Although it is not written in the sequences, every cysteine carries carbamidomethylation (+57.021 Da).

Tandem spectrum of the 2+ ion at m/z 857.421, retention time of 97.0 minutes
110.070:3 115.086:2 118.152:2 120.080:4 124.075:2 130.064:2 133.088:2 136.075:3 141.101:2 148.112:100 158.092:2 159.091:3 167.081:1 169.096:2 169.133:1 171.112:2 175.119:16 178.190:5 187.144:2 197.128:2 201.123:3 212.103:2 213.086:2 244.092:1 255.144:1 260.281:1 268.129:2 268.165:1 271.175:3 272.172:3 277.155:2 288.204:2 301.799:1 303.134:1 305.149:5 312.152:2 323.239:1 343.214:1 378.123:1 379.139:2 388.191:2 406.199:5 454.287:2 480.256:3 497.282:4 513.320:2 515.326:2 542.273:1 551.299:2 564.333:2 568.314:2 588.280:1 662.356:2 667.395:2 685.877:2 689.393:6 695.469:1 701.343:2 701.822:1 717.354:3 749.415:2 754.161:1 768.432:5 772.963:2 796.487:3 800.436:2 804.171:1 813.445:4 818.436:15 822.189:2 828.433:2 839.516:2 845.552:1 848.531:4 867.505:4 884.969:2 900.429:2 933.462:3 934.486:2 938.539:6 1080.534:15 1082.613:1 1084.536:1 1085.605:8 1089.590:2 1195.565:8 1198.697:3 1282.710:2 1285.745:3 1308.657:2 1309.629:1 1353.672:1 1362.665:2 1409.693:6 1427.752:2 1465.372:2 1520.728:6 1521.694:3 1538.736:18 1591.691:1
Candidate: [Dimethyl]-FETIDFDESSGAVLR
Probability correct: 90%
Lower-ranked matches: none in contention
Mods: dimethylation on the N-terminus
Elemental formula: C76H116N18O27
Calculated mass: 1712.8257 Da
Bond coverage: 11 of 14
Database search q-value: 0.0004
Organism: Mus musculus
Order not shown by the fragments: G11-V13
Fragment ions:
148.11  a1
1538.74  y14
175.12  y1
818.44  y8
1080.53  y10
1195.57  y11
1520.73  y14-H2O
689.39  y7
1409.69  y13
305.15  b2
406.20  b3
120.08  F immonium
1521.69  b14-H2O
933.46  y9
271.18  y2-NH3
277.16  a2
288.20  y2
388.19  b3-H2O
1308.66  y12
171.11  internal AV
515.33  y5
800.44  y8-H2O
158.09  y1-NH3

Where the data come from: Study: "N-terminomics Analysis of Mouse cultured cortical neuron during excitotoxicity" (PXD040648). The sample was prepared from Mus musculus. Sample details: strain: C57BL/6; material: primary cortical neurons (embryonic, 7 days in vitro); medium: neurobasal medium with B27; extract: N-terminal peptide enrichment (TAILS); fraction: fraction 1. Protease: trypsin. Instrument = LTQ Orbitrap; fragmentation = HCD.